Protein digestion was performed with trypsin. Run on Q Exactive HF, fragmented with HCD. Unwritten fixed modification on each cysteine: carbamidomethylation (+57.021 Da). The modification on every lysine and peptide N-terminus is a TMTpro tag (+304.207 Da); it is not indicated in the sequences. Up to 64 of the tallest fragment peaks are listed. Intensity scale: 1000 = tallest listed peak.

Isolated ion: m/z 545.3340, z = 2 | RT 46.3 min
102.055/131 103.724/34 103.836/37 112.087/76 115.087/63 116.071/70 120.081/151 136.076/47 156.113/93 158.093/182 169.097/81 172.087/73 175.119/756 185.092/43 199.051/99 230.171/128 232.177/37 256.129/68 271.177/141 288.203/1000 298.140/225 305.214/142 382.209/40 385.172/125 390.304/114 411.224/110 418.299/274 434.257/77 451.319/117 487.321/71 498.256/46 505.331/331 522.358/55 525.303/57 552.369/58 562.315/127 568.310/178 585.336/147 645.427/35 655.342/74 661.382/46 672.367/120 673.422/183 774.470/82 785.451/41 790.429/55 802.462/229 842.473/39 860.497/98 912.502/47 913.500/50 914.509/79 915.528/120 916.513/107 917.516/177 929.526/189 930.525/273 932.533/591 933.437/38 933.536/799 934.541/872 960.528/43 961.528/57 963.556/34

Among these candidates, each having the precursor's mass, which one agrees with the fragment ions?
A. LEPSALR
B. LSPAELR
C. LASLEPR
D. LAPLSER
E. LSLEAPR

B fits best. The counts of b and y ions that match are 5 for A, 8 for B, 3 for C, 3 for D and 5 for E.

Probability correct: 99%
What each peak is: 102.055 is imm. E, 112.087 is imm. R-NH3, 158.093 is y1-NH3, 175.119 is y1, 256.129 is internal SPA, 271.177 is y2-NH3, 288.203 is y2, 298.140 is internal PAE, 305.214 is intact tag, 385.172 is internal SPAE, 390.304 is a1, 411.224 is internal PAEL, 418.299 is b1, 487.321 is b2-H2O, 505.331 is b2, 568.310 is y5-NH3, 585.336 is y5, 645.427 is a4, 655.342 is y6-NH3, 672.367 is y6, 673.422 is b4, 774.470 is a5, 802.462 is b5